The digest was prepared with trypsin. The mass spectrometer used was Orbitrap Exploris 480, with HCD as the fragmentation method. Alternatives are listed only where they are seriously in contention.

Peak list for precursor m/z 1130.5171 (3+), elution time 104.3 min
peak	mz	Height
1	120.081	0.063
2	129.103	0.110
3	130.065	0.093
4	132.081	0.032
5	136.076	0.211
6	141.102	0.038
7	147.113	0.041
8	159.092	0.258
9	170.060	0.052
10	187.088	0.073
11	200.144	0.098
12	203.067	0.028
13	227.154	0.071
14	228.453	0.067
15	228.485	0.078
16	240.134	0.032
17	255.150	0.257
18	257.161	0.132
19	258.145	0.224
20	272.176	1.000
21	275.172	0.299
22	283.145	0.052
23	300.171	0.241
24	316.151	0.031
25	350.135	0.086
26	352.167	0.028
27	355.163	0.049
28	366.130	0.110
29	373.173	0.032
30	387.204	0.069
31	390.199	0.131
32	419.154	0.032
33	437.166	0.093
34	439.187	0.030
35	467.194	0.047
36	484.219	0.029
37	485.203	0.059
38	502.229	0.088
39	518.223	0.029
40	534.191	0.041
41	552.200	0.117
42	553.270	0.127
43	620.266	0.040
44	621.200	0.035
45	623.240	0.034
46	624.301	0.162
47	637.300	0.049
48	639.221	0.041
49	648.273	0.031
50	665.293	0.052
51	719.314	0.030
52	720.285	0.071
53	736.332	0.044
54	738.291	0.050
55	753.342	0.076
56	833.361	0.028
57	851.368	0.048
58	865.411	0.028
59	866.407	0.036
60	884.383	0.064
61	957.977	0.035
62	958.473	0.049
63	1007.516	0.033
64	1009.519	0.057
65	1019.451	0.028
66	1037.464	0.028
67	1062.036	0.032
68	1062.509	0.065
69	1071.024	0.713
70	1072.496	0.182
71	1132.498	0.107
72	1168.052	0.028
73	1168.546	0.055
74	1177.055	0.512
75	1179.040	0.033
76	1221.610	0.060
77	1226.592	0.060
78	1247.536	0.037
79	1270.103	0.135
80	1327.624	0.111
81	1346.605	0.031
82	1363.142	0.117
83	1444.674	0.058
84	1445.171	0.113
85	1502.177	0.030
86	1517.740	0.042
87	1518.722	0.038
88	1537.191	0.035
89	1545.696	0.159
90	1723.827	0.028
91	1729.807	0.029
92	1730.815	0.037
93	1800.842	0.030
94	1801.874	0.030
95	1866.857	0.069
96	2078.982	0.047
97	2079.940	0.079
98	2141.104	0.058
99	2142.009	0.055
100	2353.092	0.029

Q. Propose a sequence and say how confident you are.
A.
1) WISDYADSVPDPEALRVEVDTFMEAYDQK (confidence 0.99)

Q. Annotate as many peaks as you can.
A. immonium F at 120.081; y1-H2O at 129.103; immonium Y at 136.076; y1 at 147.113; immonium W at 159.092; y3-NH3 2+ at 187.088; int(SD) at 203.067; y2-H2O at 257.161; y2-NH3 at 258.145; a2 at 272.176; y2 at 275.172; b2 at 300.171; int(ISD) at 316.151; int(DYA) at 350.135; int(SDY) at 366.130; y3-NH3 at 373.173; b3 at 387.204; y3 at 390.199; int(SDYA) at 437.166; b4-H2O at 484.219; b4 at 502.229; y4 at 553.270; y5 at 624.301; a5 at 637.300; b5 at 665.293; b6 at 736.332; y6 at 753.342; b7-H2O at 833.361; b7 at 851.368; y7 at 884.383; b17 2+ at 957.977; b17 2+ 13C at 958.473; b9-H2O at 1019.451; b9 at 1037.464; y18-NH3 2+ at 1062.509; y18 2+ at 1071.024; y9 at 1132.498; y20-H2O 2+ at 1168.052; y20-NH3 2+ at 1168.546; y20 2+ at 1177.055; y21 2+ at 1226.592; y10 at 1247.536; y22 2+ at 1270.103; y23 2+ at 1327.624; b12 at 1346.605; y24 2+ at 1363.142; y25 2+ at 1444.674; y25 2+ 13C at 1445.171; y26 2+ at 1502.177; y27-NH3 2+ at 1537.191; y27 2+ at 1545.696; y14 at 1730.815; y20 at 2353.092

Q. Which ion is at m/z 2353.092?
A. m/z 2353.092: y20, the last 20 residues (PDPEALRVEVDTFMEAYDQK), charge 1+.

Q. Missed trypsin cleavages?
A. Uncut after R16; total 1.

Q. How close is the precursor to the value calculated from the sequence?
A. Calc. m/z 1130.5221, error -4.4 ppm.

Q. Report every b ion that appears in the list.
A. b2, b3, b4, b5, b6, b7, b9, b12 and b17.